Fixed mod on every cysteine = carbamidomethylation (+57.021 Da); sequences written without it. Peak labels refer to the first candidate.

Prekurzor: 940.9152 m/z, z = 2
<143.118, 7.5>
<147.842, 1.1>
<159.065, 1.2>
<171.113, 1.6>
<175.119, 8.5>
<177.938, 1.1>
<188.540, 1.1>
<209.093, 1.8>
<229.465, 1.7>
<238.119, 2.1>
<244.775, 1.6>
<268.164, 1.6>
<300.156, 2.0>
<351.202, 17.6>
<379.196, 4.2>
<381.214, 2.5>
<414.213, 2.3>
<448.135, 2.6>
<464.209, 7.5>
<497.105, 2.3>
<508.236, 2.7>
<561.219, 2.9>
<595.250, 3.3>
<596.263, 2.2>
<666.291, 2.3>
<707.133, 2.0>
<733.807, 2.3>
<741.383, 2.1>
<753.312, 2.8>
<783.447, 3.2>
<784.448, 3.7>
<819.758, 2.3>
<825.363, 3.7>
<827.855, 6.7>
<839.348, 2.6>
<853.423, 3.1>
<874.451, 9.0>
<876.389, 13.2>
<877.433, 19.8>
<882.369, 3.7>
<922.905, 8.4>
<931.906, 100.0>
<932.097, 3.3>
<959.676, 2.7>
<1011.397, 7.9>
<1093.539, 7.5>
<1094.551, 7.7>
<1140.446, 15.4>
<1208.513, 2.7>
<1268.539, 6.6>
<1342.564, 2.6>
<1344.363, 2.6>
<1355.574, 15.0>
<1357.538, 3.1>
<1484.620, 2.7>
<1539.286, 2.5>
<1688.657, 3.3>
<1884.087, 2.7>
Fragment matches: 175.119: y1, 464.209: y4, 595.250: y5, 666.291: y6, 753.312: y7, 882.369: y8, 1011.397: y9, 1140.446: y10, 1268.539: y11, 1355.574: y12, 1484.620: y13, 827.855: y15^2, 876.389: y16^2, 741.383: b7, 733.807: y13-18^2, 209.093: b2-18, 379.196: b4-18, 508.236: b5-18, 931.906: precursor-18^2, 143.118: GL-28 internal, 171.113: GL internal, 268.164: PGL internal, 300.156: GLE internal
Putative peptide: EPGLESKEEESAMSSDR 0.99
Elemental formula: C74H121N21O34S
Calculated mass: 1879.8106 Da
Matched intensity: 61%
Bond coverage: 13 of 16
Species: Homo sapiens
Order not fixed by the main ion series: G3-L4, S14-D16

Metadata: The sample derives from Homo sapiens. Sample details: strain: LoVo. The protease used was trypsin. Note that fragmentation was by HCD.